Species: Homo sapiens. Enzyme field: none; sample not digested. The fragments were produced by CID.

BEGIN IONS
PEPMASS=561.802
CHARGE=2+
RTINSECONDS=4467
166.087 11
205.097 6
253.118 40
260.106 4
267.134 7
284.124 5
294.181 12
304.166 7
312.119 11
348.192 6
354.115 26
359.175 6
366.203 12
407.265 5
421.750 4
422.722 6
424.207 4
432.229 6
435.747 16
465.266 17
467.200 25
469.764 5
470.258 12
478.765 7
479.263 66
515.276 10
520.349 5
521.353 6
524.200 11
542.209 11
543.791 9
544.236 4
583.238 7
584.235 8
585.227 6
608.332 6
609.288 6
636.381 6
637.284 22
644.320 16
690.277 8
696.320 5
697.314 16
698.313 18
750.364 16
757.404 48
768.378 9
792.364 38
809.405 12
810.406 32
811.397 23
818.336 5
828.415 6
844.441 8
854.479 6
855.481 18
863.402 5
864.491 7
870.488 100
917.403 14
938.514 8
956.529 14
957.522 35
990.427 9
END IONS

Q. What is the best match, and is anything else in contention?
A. GRMGIEILSF, almost certain

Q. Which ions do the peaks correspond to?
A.
y(1)	166.087
y(2)	253.118
y(3)-H2O	348.192
y(3)	366.203
b(8)++	435.747
b(9)-H2O++	470.258
b(9)++	479.263
b(5)	515.276
y(5)	608.332
b(6)	644.320
b(7)	757.404
b(8)	870.488
b(9)	957.522

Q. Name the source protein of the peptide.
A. Flotillin-2 (FLOT2, Q14254), residues 143 to 152.

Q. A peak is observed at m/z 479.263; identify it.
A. m/z 479.263 is b(9)++: the first 9 residues (GRMGIEILS), charge 2+.

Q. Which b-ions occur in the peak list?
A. b5, b6, b7, b8 and b9.